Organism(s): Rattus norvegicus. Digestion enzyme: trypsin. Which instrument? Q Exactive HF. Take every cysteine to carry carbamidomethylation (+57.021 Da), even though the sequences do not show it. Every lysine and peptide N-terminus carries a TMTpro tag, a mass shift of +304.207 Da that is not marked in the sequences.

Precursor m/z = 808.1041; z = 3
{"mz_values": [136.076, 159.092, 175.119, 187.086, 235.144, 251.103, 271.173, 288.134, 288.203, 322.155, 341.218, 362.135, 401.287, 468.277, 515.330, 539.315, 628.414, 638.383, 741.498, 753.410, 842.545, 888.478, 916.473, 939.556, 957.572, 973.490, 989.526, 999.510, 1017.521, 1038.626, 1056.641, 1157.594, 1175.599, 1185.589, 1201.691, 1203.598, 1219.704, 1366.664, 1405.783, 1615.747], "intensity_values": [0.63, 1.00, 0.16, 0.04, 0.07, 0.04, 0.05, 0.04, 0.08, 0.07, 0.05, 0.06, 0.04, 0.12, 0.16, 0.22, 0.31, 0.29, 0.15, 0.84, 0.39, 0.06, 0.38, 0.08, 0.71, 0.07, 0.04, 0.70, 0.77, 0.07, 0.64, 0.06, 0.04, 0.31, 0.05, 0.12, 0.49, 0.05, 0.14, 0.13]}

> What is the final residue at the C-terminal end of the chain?
Arginine (R).

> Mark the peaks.
159.09 [imm. W], 753.41 [b4+], 1017.52 [b6+], 957.57 [y8+], 999.51 [b6-H2O+], 1056.64 [y9+], 136.08 [imm. Y], 1219.70 [y10+], 842.55 [y7+], 916.47 [b5+], 1185.59 [b7-H2O+], 628.41 [y5+], 638.38 [b3+], 539.32 [b2+], 515.33 [y4+], 175.12 [y1+], 741.50 [y6+], 1405.78 [y11+], 1203.60 [b7+], 468.28 [b1+], 288.20 [y2+], 939.56 [y8-H2O+], 1038.63 [y9-H2O+], 888.48 [a5+], 1366.66 [b8+], 1201.69 [y10-H2O+], 341.22 [ILN internal], 271.17 [y2-NH3+], 288.13 [TW internal], 989.53 [a6+], 1175.60 [a7+], 401.29 [y3+]

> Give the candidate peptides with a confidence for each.
YAVDYTWYVDTILNLIR, very high